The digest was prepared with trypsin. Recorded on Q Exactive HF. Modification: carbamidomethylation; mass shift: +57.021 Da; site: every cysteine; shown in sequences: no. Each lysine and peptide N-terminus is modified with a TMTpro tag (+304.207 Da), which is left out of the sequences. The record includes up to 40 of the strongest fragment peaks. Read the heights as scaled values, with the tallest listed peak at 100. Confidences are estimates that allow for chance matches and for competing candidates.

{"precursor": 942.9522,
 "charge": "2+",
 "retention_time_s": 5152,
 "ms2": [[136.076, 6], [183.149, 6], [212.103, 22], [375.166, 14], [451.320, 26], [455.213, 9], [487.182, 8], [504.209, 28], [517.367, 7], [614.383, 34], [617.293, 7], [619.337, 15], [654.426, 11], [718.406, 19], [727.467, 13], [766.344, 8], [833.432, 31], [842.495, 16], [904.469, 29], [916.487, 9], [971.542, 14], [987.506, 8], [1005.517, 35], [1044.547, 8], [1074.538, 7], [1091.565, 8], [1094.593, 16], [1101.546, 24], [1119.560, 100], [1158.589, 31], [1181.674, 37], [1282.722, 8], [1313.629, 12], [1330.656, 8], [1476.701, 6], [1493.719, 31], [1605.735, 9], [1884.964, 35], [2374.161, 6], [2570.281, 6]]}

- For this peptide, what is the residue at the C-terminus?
  M (methionine).

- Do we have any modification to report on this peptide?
  No, none.

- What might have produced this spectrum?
  AQDVDATNPNYEIM
Estimated confidence: 99%

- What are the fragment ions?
  136.076 immonium Y; 212.103 int. NP; 375.166 int. PNY; 504.209 int. PNYE; 617.293 int. PNYEI; 619.337 b3; 718.406 b4; 766.344 y6; 833.432 b5; 904.469 b6; 987.506 b7-H2O; 1005.517 b7; 1091.565 a8; 1101.546 b8-H2O; 1119.560 b8; 1313.629 b10-NH3; 1330.656 b10; 1476.701 b11-NH3; 1493.719 b11; 1605.735 b12-NH3

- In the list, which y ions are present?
  y6.

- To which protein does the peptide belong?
  Kinesin-like protein KIF2A (Kif2a, Q9WV63), residues 184 to 197; number of other genes with the same peptide: 1.

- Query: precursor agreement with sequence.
  +0.1 ppm, based on a calculated m/z of 942.9521.

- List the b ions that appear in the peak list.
  b3, b4, b5, b6, b7, b8, b10 and b11.